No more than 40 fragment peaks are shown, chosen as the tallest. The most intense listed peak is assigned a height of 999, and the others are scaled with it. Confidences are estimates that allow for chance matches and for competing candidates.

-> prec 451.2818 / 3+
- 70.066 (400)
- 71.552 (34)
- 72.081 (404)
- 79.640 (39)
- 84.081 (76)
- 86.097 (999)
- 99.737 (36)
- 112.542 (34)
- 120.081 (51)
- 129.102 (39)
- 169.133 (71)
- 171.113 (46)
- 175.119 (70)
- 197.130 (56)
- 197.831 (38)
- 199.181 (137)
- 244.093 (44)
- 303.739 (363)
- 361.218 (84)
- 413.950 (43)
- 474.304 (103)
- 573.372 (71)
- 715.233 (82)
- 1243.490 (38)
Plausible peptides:
* LLDAGIPVVIVSR - high
Formula: C62H110N16O17; Error: +0.1 ppm; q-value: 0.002; Residues whose order the peaks leave open: L1-V8, V11-S12
Ion assignments: 70.066: imm. P; 72.081: imm. V; 86.097: imm. L/I; 169.133: internal-PV-28; 171.113: internal-GI; 175.119: y1; 197.130: internal-PV; 199.181: a2; 244.093: internal-DAG; 361.218: y3; 474.304: y4; 573.372: y5

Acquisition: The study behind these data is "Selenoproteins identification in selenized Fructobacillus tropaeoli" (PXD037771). This sample is of Fructobacillus tropaeoli origin. Conditions of this sample: strain: CRL 2034; material: cell-free extract; medium: MRSf; time: 24 h growth; extract: size-exclusion chromatography selenium peak fraction, trypsin digest. The digesting enzyme was trypsin. Fragment spectra were generated by HCD and measured on Q Exactive HF.